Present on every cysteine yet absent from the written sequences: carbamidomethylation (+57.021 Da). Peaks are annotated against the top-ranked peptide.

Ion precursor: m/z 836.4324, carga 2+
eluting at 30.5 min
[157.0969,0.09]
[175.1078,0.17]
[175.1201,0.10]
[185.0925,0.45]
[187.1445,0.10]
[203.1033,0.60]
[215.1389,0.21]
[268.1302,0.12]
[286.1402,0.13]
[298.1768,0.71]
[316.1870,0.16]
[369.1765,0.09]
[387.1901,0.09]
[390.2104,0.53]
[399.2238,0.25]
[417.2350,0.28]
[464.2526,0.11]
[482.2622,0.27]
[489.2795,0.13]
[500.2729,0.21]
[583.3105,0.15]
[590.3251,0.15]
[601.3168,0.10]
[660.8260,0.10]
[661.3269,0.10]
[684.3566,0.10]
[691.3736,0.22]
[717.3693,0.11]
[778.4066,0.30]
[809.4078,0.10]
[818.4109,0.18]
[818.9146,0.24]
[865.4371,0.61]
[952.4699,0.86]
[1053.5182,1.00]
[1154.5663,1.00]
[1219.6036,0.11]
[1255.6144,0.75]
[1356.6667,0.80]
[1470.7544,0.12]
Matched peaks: 1154.5663 [y12] | 1053.5182 [y11] | 952.4699 [y10] | 1356.6667 [y14] | 1255.6144 [y13] | 298.1768 [b3-18] | 865.4371 [y9] | 203.1033 [b2] | 390.2104 [y4] | 185.0925 [b2-18] | 778.4066 [y8] | 417.2350 [b4] | 399.2238 [b4-18] | 691.3736 [y7] | 215.1389 [internal-TI] | 500.2729 [b5-18] | 175.1078 [a2] | 316.1870 [b3] | 590.3251 [y6] | 489.2795 [y5] | 601.3168 [b6-18] | 175.1201 [y1] | 187.1445 [internal-TI-28] | 157.0969 [internal-VG]
Candidates:
1. TTITTTTSSSTTVGSAR	99%
Molecular formula: C66H118N20O30
Bonds covered: 13 of 16
Taxon: Mus musculus
Order not shown by the fragments: G14-A16

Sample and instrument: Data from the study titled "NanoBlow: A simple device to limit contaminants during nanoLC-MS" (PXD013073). Sample organism: Mus musculus. Recorded for this sample: material: brain tryptic digest; dose: 100 ng peptide injected. Cleaved with trypsin. For these measurements the instrument was Q Exactive and fragmentation was done by HCD.